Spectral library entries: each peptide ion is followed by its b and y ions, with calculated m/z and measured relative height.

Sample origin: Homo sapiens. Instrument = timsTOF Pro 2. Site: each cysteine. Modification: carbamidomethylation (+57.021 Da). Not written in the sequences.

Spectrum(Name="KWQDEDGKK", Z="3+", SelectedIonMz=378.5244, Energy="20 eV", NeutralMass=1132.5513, peakList={346.167: (975, "y6²⁺"), 447.256: (751, "y4"), 503.235: (999, "y8²⁺"), 558.267: (787, "b4"), 576.299: (315, "y5"), 687.310: (793, "b5"), 691.326: (424, "y6"), 802.337: (726, "b6"), 819.384: (878, "y7")})

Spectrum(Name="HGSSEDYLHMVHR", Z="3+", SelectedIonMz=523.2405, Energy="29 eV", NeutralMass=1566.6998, peakList={396.719: (930, "y6²⁺"), 411.246: (679, "y3"), 513.717: (999, "b9²⁺"), 535.764: (915, "y8²⁺"), 542.287: (938, "y4"), 613.221: (625, "b6"), 679.346: (869, "y5"), 776.285: (465, "b7"), 889.369: (778, "b8")})

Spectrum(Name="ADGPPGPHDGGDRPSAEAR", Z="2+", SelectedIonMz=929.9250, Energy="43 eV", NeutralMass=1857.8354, peakList={630.321: (991, "y6"), 786.422: (999, "y7"), 844.358: (822, "b9"), 1015.492: (807, "y10"), 1073.428: (845, "b12")})

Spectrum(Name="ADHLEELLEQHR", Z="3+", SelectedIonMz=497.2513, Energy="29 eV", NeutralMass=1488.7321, peakList={312.178: (424, "y2"), 324.130: (442, "b3"), 437.214: (365, "b4"), 440.236: (86, "y3"), 527.270: (394, "y8²⁺"), 566.257: (368, "b5"), 569.279: (507, "y4"), 652.341: (999, "y10²⁺"), 682.363: (273, "y5"), 695.299: (359, "b6"), 795.447: (139, "y6"), 808.384: (261, "b7"), 924.490: (169, "y7"), 1053.532: (267, "y8")})

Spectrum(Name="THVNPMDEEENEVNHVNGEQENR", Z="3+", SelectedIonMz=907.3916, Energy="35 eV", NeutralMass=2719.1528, peakList={338.182: (902, "b3"), 598.774: (362, "y10²⁺"), 795.345: (169, "b7"), 846.370: (999, "y7"), 945.438: (145, "y8"), 963.415: (781, "y16²⁺"), 1134.975: (870, "y19²⁺"), 1191.996: (846, "y20²⁺"), 1216.506: (765, "b21²⁺")})

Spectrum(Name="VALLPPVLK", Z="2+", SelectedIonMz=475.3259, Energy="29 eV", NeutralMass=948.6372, peakList={359.265: (602, "y3"), 456.318: (336, "y4"), 553.371: (999, "y5"), 591.386: (497, "b6"), 666.455: (477, "y6"), 779.539: (673, "y7"), 850.576: (437, "y8")})

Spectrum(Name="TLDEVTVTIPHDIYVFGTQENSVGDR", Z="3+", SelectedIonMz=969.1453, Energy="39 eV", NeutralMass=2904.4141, peakList={330.166: (722, "b3"), 347.167: (463, "y3"), 446.236: (446, "y4"), 459.209: (130, "b4"), 558.277: (367, "b5"), 605.278: (508, "y11²⁺"), 647.311: (406, "y6"), 659.325: (598, "b6"), 776.353: (999, "y7"), 799.409: (576, "b14²⁺"), 848.943: (762, "b15²⁺"), 859.441: (542, "b8"), 904.412: (384, "y8"), 922.477: (51, "b16²⁺"), 967.456: (435, "y17²⁺"), 1023.998: (705, "y18²⁺"), 1062.481: (418, "y10"), 1074.521: (807, "y19²⁺"), 1124.056: (485, "y20²⁺"), 1130.063: (559, "b20²⁺"), 1206.636: (322, "b11"), 1209.549: (293, "y11"), 1230.600: (480, "b22²⁺"), 1288.635: (514, "y23²⁺"), 1346.148: (536, "y24²⁺")})

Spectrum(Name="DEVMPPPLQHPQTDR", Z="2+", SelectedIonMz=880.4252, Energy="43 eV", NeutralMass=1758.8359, peakList={245.077: (895, "b2"), 344.145: (999, "b3"), 475.186: (434, "b4"), 572.238: (643, "b5"), 616.305: (340, "y5"), 753.364: (643, "y6"), 879.428: (502, "b8"), 881.422: (711, "y7"), 1091.559: (931, "y9"), 1144.546: (486, "b10"), 1188.612: (272, "y10"), 1285.665: (513, "y11"), 1416.705: (225, "y12"), 1470.705: (199, "b13")})

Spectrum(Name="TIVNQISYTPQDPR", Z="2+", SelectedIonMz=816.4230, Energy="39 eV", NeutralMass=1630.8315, peakList={215.139: (151, "b2"), 314.207: (661, "b3"), 556.309: (647, "b5"), 612.310: (338, "y5"), 713.358: (345, "y6"), 876.421: (151, "y7"), 919.488: (661, "b8"), 963.453: (999, "y8"), 1076.537: (453, "y9"), 1204.596: (546, "y10")})

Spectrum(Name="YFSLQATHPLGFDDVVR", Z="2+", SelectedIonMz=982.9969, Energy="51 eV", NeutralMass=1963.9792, peakList={311.139: (522, "b2"), 373.256: (589, "y3"), 603.310: (999, "y5"), 639.314: (947, "b5"), 750.378: (626, "y6"), 807.400: (895, "y7"), 920.484: (634, "y8"), 948.457: (790, "b8"), 1017.536: (320, "y9"), 1154.595: (537, "y10"), 1215.616: (574, "b11"), 1255.643: (89, "y11"), 1326.680: (455, "y12")})

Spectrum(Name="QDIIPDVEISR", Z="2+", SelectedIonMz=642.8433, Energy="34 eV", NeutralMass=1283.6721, peakList={262.151: (408, "y2"), 357.177: (546, "b3"), 470.261: (310, "b4"), 504.278: (400, "y4"), 603.346: (228, "y5"), 718.373: (391, "y6"), 815.426: (999, "y7"), 928.510: (265, "y8"), 1023.536: (420, "b9"), 1041.594: (449, "y9"), 1156.621: (224, "y10")})